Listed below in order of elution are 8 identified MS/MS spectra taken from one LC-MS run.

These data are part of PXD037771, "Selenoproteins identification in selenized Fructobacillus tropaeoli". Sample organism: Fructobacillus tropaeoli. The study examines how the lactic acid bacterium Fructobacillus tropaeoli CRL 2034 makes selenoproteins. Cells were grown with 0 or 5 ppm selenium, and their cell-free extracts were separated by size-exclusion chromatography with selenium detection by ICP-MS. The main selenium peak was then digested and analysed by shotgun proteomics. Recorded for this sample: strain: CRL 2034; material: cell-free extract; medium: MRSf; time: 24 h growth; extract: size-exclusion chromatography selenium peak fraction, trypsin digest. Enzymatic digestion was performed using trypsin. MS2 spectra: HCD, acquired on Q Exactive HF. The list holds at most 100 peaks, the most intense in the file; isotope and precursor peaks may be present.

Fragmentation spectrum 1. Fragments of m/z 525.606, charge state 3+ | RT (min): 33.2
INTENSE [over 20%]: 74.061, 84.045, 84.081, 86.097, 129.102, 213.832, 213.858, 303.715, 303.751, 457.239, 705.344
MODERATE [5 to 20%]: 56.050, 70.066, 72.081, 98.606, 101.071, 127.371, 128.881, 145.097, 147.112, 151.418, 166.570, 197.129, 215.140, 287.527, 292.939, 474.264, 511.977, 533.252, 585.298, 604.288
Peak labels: 147.112 is y1+, 74.061 is y1++, 533.252 is y4+, 604.288 is y5+, 705.344 is y6+, 457.239 is b5+, 585.298 is b6+, 129.102 is y1-H2O+, 84.045 is immonium E-H2O, 84.081 is immonium K-NH3, 86.097 is immonium L/I, 101.071 is immonium Q
Call: KADAAQATLTAQEEK
Estimated confidence: 90%
Mods: none | Share of listed intensity explained: 51% | Protein: Ribonuclease Y (rny, A0A3F3HFS2)

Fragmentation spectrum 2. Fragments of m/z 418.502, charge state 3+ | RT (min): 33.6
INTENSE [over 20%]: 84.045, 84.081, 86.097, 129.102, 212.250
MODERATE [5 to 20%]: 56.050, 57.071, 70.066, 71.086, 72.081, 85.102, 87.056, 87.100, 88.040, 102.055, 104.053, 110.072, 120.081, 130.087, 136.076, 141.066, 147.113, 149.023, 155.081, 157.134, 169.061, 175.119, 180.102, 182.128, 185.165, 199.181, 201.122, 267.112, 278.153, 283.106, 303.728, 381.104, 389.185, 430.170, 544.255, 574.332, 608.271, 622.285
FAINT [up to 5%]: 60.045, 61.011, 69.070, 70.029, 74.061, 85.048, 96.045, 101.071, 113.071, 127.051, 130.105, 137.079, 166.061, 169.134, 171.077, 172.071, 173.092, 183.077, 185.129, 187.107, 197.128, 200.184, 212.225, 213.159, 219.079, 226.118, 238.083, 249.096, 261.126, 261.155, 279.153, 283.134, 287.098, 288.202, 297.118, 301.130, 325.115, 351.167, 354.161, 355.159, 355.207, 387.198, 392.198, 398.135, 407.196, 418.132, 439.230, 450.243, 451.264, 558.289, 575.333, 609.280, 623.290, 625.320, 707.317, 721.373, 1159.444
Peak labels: 147.113 is y1+, 74.061 is y1++, 278.153 is y2+, 407.196 is y3+, 544.255 is y4+, 707.317 is y5+, 354.161 is y5++, 129.102 is y1-H2O+, 130.087 is y1-NH3+, 261.126 is y2-NH3+, 389.185 is y3-H2O+, 169.061 is b2-H2O+, 283.106 is b3-H2O+, 398.135 is b4-H2O+, 102.055 is a1+, 287.098 is int(GND), 430.170 is int(YHE), 84.045 is immonium E-H2O, 84.081 is immonium K-NH3, 87.056 is immonium N, 88.040 is immonium D, 104.053 is immonium M, 110.072 is immonium H, 136.076 is immonium Y, 85.048 is immonium E-H2O 13C, 130.105 is y1-H2O+ 13C, 137.079 is immonium Y 13C, 279.153 is y2+ 13C
Call: EGNDMYHEMK
Estimated confidence: 99%
Mods: none | Share of listed intensity explained: 39% | Protein: ATP synthase subunit beta (atpD, A0A3F3H0Q5)

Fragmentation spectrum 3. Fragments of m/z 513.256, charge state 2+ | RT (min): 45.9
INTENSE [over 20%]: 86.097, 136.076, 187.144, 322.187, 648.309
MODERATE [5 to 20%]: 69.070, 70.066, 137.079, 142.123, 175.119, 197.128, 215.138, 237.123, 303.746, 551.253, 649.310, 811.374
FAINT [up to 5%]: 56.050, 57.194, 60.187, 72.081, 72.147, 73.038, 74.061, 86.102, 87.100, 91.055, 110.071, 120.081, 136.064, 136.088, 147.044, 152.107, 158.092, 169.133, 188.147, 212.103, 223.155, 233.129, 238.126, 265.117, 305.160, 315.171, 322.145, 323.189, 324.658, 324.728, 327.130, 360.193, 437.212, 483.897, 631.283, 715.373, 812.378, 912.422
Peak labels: 175.119 is y1+, 322.187 is y2+, 437.212 is y3+, 551.253 is y4+, 648.309 is y5+, 324.658 is y5++, 811.374 is y6+, 912.422 is y7+, 215.138 is b2+, 158.092 is y1-NH3+, 305.160 is y2-NH3+, 631.283 is y5-NH3+, 197.128 is b2-H2O+, 360.193 is b3-H2O+, 187.144 is a2+, 212.103 is int(PN), 237.123 is int(TY-CO), 265.117 is int(TY), 327.130 is int(PND), 70.066 is immonium P, 74.061 is immonium T, 86.097 is immonium L/I, 120.081 is immonium F, 136.076 is immonium Y, 87.100 is immonium L/I 13C, 137.079 is immonium Y 13C, 188.147 is a2+ 13C, 238.126 is int(TY-CO) 13C, 323.189 is y2+ 13C, 649.310 is y5+ 13C, 812.378 is y6+ 13C
Call: ITYPNDFR
Estimated confidence: 99%
Mods: none | Share of listed intensity explained: 88% | Protein: Probable potassium transport system protein Kup (kup, A0A3F3H1F0)

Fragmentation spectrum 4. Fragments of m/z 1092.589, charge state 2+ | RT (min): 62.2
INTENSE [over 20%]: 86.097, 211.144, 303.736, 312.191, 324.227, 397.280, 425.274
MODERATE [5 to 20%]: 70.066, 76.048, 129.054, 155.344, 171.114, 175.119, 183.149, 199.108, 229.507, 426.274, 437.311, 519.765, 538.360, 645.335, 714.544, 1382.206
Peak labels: 175.119 is y1+, 645.335 is y5+, 199.108 is b2+, 312.191 is b3+, 425.274 is b4+, 538.360 is b5+, 171.114 is a2+, 397.280 is a4+, 183.149 is int(PL-CO), 211.144 is int(PL), 324.227 is int(PLI), 437.311 is int(PLII), 70.066 is immonium P, 86.097 is immonium L/I, 426.274 is b4+ 13C
Call: TPLIISGPGSGVSPLYQQVDR
Estimated confidence: 90%
Mods: none | Share of listed intensity explained: 82% | Protein: Protein translocase subunit SecA (secA, A0ABM9MYS3)

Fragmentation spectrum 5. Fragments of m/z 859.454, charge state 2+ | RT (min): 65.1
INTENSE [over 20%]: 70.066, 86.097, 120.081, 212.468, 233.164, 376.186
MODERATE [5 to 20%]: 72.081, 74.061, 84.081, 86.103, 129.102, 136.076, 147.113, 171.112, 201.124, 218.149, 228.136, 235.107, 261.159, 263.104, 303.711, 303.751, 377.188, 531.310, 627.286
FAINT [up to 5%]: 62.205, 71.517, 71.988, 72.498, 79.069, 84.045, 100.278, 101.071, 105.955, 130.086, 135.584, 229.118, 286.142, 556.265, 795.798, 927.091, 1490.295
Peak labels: 147.113 is y1+, 218.149 is y2+, 531.310 is y5+, 261.159 is b2+, 376.186 is b3+, 129.102 is y1-H2O+, 130.086 is y1-NH3+, 201.124 is y2-NH3+, 233.164 is a2+, 171.112 is int(LG), 229.118 is int(DL), 235.107 is int(FD-CO), 263.104 is int(FD), 70.066 is immonium P, 74.061 is immonium T, 84.045 is immonium E-H2O, 84.081 is immonium K-NH3, 86.097 is immonium L/I, 120.081 is immonium F, 377.188 is b3+ 13C
Call: LFDLGTNPDLTEAIAK
Estimated confidence: 90%
Mods: none | Share of listed intensity explained: 65%

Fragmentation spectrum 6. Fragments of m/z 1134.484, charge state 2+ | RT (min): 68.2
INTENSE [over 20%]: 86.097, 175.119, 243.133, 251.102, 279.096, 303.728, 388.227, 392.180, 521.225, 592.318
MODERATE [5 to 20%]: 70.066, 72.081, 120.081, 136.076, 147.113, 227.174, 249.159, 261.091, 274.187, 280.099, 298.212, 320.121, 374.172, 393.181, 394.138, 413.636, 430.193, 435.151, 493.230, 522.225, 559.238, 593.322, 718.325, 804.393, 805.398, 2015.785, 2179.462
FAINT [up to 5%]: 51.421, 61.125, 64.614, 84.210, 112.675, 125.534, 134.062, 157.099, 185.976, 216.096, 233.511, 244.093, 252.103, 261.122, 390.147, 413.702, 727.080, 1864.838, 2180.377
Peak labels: 175.119 is y1+, 274.187 is y2+, 388.227 is y3+, 592.318 is y5+, 804.393 is y7+, 279.096 is b2+, 392.180 is b3+, 521.225 is b4+, 261.091 is b2-H2O+, 374.172 is b3-H2O+, 251.102 is a2+, 493.230 is a4+, 216.096 is int(NT), 243.133 is int(IE), 320.121 is int(FGD), 435.151 is int(FGDD), 70.066 is immonium P, 72.081 is immonium V, 86.097 is immonium L/I, 120.081 is immonium F, 136.076 is immonium Y, 252.103 is a2+ 13C, 280.099 is b2+ 13C, 393.181 is b3+ 13C, 522.225 is b4+ 13C, 593.322 is y5+ 13C, 805.398 is y7+ 13C
Call: DYIEMFGDDYNTPDGFNVR
Estimated confidence: 90%
Mods: none | Share of listed intensity explained: 74% | Protein: UDP-glucose 4-epimerase (FTRO_0070890, A0A3F3H110)

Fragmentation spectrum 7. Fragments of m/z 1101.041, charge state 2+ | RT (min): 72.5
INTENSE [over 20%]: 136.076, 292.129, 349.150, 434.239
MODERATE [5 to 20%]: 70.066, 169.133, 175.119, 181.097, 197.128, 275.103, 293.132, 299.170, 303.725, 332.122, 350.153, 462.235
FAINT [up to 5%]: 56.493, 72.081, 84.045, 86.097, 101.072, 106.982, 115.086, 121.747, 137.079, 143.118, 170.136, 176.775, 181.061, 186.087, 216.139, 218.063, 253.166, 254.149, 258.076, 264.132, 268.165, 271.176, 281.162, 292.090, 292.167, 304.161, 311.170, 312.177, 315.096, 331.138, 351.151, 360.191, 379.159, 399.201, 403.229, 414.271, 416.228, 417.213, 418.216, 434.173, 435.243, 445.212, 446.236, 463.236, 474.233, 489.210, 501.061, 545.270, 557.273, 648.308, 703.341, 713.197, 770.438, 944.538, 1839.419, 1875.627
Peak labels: 175.119 is y1+, 304.161 is y2+, 403.229 is y3+, 648.308 is y5+, 292.129 is b2+, 349.150 is b3+, 462.235 is b4+, 275.103 is b2-NH3+, 331.138 is b3-H2O+, 332.122 is b3-NH3+, 445.212 is b4-NH3+, 264.132 is a2+, 434.239 is a4+, 169.133 is int(PV-CO), 186.087 is int(QG), 197.128 is int(PV), 254.149 is int(PVG), 268.165 is int(GIP), 299.170 is int(QGI), 311.170 is int(PVGG), 379.159 is int(GGYT), 474.233 is int(PVGGY), 70.066 is immonium P, 72.081 is immonium V, 84.045 is immonium E-H2O, 86.097 is immonium L/I, 101.072 is immonium Q, 136.076 is immonium Y, 137.079 is immonium Y 13C, 170.136 is int(PV-CO) 13C, 293.132 is b2+ 13C, 312.177 is int(PVGG) 13C, 350.153 is b3+ 13C, 435.243 is a4+ 13C, 463.236 is b4+ 13C
Call: YQGIPVGGYTQIFENMVER
Estimated confidence: 90%
Mods: none | Share of listed intensity explained: 85%

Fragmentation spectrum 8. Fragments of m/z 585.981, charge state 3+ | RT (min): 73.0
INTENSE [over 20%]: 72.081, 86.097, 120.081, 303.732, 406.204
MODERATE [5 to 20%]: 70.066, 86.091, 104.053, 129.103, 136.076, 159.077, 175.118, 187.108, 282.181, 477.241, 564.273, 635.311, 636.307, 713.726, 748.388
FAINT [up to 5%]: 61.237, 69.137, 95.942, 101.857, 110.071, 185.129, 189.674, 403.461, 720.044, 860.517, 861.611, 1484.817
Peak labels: 175.118 is y1+, 406.204 is y4+, 477.241 is y5+, 564.273 is y6+, 635.311 is y7+, 748.388 is y8+, 187.108 is b2+, 282.181 is b3-H2O+, 159.077 is int(AS), 185.129 is int(LA), 72.081 is immonium V, 86.097 is immonium L/I, 120.081 is immonium F, 136.076 is immonium Y
Call: VSLLADYFVIASAGSSR
Estimated confidence: 90%
Mods: none | Share of listed intensity explained: 72% | Protein: Ribosomal silencing factor RsfS (rsfS, A0A3F3HBU2)